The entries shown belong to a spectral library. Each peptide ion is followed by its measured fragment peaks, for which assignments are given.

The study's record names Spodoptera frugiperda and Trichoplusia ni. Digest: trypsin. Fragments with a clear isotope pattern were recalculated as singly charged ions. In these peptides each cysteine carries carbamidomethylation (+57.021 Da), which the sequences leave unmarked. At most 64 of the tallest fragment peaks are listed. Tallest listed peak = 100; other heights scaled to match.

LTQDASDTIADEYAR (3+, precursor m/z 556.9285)
```text
120.0808   2
129.1020   9
136.0757   7 imm Y
151.7535   1
159.0765   2 internal-AS
173.1274   2
175.1191   8 y1
178.2345   9
187.0716   4 internal-DA
187.1440   6 a2
201.1240   3
202.2840   1
207.3734   2
214.2591   2
215.1395   3 b2
226.1190   2
230.1146   2 internal-TQ
244.1301   5
245.0776   2 internal-DE
246.1562   4 y2
265.8717   2
272.1715   13
299.1386   2
325.1889   3 b3-18
327.1329   3
409.2194   12 y3
416.1777   2 internal-TQDA
450.2518   10
458.2275   4 b4
500.2843   16
507.7666   6
515.2501   2
529.2612   3 b5
538.2609   32 y4
548.2878   3
598.2844   2 b6-18
614.3157   3
618.2414   2
653.2897   54 y5
656.3745   13
713.3146   2 b7-18
724.3266   100 y6
731.3233   7 b7
771.3977   17
814.3540   16 b8-18
832.3677   17 b8
837.4037   8 y7
911.5037   3
1493.5311   2
```
Match confidence: 0.99